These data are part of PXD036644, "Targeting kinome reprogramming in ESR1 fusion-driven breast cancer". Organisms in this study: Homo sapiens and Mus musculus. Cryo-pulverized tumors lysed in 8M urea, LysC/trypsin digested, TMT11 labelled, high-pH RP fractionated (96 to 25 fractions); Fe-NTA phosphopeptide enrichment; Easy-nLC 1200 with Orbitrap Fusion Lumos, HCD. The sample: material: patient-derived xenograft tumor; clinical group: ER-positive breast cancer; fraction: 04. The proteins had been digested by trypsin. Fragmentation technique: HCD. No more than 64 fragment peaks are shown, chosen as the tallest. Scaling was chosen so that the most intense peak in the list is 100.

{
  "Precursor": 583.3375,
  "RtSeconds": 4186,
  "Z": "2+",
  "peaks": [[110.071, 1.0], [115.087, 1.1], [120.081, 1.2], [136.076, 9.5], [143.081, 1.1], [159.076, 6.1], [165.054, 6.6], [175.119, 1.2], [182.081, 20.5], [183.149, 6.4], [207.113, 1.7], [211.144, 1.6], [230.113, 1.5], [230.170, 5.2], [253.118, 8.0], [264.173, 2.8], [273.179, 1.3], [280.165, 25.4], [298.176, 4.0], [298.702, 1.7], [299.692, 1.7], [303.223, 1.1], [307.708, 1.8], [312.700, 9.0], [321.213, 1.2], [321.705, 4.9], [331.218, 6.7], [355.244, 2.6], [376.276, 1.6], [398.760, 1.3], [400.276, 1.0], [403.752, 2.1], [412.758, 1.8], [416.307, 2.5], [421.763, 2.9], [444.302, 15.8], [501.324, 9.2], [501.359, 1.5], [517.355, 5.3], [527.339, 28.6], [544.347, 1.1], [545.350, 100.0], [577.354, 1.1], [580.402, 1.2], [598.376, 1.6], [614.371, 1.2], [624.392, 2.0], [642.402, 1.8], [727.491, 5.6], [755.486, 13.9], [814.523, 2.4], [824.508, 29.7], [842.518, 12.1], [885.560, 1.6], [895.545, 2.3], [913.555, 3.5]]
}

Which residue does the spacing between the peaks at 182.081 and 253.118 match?
The difference is 71.037, which corresponds to alanine (A), residue mass 71.037.

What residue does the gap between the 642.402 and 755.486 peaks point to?
A gap of 113.084 fits leucine or isoleucine (L/I), residue mass 113.084.

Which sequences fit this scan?
(tmt)-TLTPISAAY
Estimated confidence: almost certain

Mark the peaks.
182.081,y1
253.118,y2
331.218,b1
444.302,b2
545.350,b3
642.402,b4
755.486,b5
842.518,b6
913.555,b7
527.339,b3-H2O
624.392,b4-H2O
824.508,b6-H2O
895.545,b7-H2O
303.223,a1
416.307,a2
517.355,a3
727.491,a5
814.523,a6
885.560,a7
115.087,internal AA-CO
143.081,internal AA
159.076,internal SA
183.149,internal PI-CO
211.144,internal PI
230.113,internal SAA
280.165,internal PIS-H2O
298.176,internal PIS
136.076,imm Y
230.170,cleaved tag

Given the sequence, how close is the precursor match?
The error is +1.0 ppm relative to the theoretical m/z of 583.3369.